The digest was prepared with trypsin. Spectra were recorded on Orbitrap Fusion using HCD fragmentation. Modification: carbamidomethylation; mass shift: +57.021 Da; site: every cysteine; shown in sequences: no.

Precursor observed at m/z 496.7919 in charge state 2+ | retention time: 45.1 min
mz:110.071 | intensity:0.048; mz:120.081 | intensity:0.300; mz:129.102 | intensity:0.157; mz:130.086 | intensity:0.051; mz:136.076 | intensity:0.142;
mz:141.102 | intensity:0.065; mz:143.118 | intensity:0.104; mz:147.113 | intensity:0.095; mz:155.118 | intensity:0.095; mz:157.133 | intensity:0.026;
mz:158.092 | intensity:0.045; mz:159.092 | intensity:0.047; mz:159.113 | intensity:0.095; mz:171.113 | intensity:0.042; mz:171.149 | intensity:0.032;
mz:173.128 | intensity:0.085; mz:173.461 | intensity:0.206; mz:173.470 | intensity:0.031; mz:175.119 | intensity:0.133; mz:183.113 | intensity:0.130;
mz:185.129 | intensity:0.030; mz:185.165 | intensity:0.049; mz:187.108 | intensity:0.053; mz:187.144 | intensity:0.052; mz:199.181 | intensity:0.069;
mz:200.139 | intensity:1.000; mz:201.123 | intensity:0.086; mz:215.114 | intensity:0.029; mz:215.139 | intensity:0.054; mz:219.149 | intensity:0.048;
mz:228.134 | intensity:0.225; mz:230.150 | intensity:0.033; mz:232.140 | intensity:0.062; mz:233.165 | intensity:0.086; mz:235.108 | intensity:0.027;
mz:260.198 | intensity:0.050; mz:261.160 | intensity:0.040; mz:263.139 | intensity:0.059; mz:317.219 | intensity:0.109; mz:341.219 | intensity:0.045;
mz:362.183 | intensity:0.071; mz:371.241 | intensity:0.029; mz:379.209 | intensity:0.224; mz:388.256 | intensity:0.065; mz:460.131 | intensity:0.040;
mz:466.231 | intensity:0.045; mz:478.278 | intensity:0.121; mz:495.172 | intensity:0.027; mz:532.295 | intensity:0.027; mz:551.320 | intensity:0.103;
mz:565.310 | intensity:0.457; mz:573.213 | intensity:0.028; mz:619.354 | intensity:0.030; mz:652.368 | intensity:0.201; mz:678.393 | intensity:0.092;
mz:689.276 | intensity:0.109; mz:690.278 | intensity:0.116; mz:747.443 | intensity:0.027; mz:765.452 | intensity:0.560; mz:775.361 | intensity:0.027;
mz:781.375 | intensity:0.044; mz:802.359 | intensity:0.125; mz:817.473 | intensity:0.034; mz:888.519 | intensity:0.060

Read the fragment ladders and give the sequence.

Charge 2+ and m/z 496.7919 put the neutral mass of the precursor at 991.569 Da.

y-ion series, C-terminus onward, starting at 19.018 (water plus a proton):
y1 147.113: +128.095 = K
y2 260.198: +113.085 = L/I
y3 317.219: +57.021 = G
y4 388.256: +71.037 = A
y5 551.320: +163.064 = Y
y6 652.368: +101.048 = T
y7 765.452: +113.084 = L/I
The last y ion falls 227.12 short of MH+, which corresponds to a gap that fits A + R, or L/I + N, or Q + V (order open)

The b series is read from the N-terminus and starts from a proton (1.007):
b2 228.134: +227.127 = a gap that fits A + R, or L/I + N, or Q + V (order open)
b3 341.219: +113.085 = L/I

Together the steps give [227.127]LTYAGLK, with each open stretch written as its mass. Mass does not tell L from I, so L stands for either.

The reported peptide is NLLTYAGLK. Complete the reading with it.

- NL: calculated 227.127, observed 227.127
Its calculated mass is 991.570 Da, and the precursor gives 991.569.

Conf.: confident
Ion assignments:
- y1, 147.113
- y2, 260.198
- y3, 317.219
- y4, 388.256
- y5, 551.320
- y6, 652.368
- y7, 765.452
- b2, 228.134
- b3, 341.219
- y1-18, 129.102
- y1-17, 130.086
- y7-18, 747.443
- a2, 200.139
- Imm-Y, 136.076